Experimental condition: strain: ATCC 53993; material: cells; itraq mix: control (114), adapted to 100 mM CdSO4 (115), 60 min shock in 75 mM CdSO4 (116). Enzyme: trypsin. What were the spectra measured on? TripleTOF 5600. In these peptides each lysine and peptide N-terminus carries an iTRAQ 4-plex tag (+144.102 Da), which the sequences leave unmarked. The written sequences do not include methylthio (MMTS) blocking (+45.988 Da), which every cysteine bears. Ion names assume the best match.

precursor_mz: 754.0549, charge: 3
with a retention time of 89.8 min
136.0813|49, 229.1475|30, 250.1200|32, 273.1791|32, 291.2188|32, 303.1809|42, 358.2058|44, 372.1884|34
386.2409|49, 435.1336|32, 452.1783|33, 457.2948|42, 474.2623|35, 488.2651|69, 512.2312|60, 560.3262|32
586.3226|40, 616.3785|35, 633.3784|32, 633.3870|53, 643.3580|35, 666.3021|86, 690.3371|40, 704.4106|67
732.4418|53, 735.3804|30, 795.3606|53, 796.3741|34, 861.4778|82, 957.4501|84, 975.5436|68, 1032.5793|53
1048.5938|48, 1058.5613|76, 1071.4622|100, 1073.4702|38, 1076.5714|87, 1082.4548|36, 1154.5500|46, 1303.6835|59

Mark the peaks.
303.1809 is y2 | 452.1783 is y3 | 666.3021 is y5 | 1071.4622 is y8 | 633.3784 is b3 | 732.4418 is b4 | 861.4778 is b5 | 975.5436 is b6 | 488.2651 is b6++ | 1076.5714 is b7 | 1303.6835 is b9 | 358.2058 is b4-NH3++ | 1058.5613 is b7-H2O | 586.3226 is b8-H2O++ | 643.3580 is b9-H2O++

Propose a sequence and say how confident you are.
TDKVENTINYQTICQR (confidence 0.90)

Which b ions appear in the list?
b3, b4, b5, b6, b7 and b9.